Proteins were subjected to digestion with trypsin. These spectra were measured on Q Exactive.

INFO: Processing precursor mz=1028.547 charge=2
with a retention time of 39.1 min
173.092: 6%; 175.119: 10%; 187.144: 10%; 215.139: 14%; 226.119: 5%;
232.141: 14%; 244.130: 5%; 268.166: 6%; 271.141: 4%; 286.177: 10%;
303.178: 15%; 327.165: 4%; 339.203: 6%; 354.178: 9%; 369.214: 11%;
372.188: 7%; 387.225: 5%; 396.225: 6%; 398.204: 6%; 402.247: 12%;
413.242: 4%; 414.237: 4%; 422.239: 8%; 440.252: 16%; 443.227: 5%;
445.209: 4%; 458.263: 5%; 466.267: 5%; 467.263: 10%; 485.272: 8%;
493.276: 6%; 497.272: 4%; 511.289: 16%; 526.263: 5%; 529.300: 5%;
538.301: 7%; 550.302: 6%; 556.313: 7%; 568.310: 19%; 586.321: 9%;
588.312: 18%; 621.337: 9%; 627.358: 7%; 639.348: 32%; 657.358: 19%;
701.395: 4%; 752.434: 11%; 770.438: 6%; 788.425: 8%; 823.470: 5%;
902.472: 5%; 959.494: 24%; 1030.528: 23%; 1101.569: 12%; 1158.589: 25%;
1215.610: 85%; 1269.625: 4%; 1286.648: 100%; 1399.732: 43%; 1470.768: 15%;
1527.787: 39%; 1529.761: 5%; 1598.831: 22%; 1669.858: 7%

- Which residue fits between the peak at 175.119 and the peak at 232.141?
  The gap amounts to 57.022; the matching residue is glycine (G) at residue mass 57.021.

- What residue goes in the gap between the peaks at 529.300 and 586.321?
  Peak-to-peak difference 57.021; matches glycine (G), residue mass 57.021.

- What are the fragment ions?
  175.119: y1; 232.141: y2; 303.178: y3; 402.247: y4; 588.312: y6; 701.395: y7; 788.425: y8; 902.472: y9; 959.494: y10; 1030.528: y11; 1101.569: y12; 1158.589: y13; 1215.610: y14; 1286.648: y15; 1399.732: y16; 1470.768: y17; 1527.787: y18; 1598.831: y19; 1669.858: y20; 215.139: b2; 286.177: b3; 387.225: b4; 458.263: b5; 529.300: b6; 586.321: b7; 657.358: b8; 770.438: b9; 1269.625: y15-NH3; 268.166: b3-H2O; 369.214: b4-H2O; 440.252: b5-H2O; 511.289: b6-H2O; 568.310: b7-H2O; 639.348: b8-H2O; 752.434: b9-H2O; 823.470: b10-H2O; 187.144: a2; 173.092: int(AT); 226.119: int(ATA-H2O); 244.130: int(ATA); 271.141: int(AAGA); 372.188: int(GNSI)

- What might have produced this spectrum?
  TLATAAGAIAGGAAGNSIGEVAGR (very high, 99%)

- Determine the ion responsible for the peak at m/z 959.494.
  What appears at m/z 959.494 is y10, namely the last 10 residues (GNSIGEVAGR), charge 1+.

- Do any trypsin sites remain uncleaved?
  None present.

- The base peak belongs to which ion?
  It is y15 at m/z 1286.648: the last 15 residues (AGGAAGNSIGEVAGR), charge 1+.